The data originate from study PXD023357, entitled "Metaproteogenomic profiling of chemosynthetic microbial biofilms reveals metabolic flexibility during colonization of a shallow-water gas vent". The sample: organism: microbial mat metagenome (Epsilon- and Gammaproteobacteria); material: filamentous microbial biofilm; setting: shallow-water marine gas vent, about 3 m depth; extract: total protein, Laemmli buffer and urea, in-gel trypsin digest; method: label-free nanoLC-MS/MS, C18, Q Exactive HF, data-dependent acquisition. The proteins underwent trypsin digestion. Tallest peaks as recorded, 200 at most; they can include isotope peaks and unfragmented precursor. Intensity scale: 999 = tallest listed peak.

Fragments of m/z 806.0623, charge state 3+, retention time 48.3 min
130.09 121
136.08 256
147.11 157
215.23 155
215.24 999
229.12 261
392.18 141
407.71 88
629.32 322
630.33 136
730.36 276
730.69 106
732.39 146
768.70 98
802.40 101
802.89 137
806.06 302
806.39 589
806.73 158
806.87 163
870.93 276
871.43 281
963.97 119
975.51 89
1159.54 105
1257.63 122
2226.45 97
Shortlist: {"IDYVNAHGTSTPANDKNETAAVK": "90%"}
Mods: none; Monoisotopic mass: 2415.1666 Da; Precursor mass error: -0.6 ppm; Neutral mass: 2415.165 Da; Residues the ladder does not order: I1-D2, V4-A6, G8-T11, P12-N14, D15-K16, N17-V22
Fragment annotation: y1 (147.11), y7 (732.39), y9 (975.51), y12 (1257.63), y12^2+ (629.32), y16^2+ (802.40), y17^2+ (870.93), b2 (229.12), b3 (392.18), b11 (1159.54), y1-17 (130.09), p^3+ (806.06), immonium Y (136.08), p^3+ 13C (806.39), p^3+ 13C2 (806.73), y17^2+ 13C (871.43)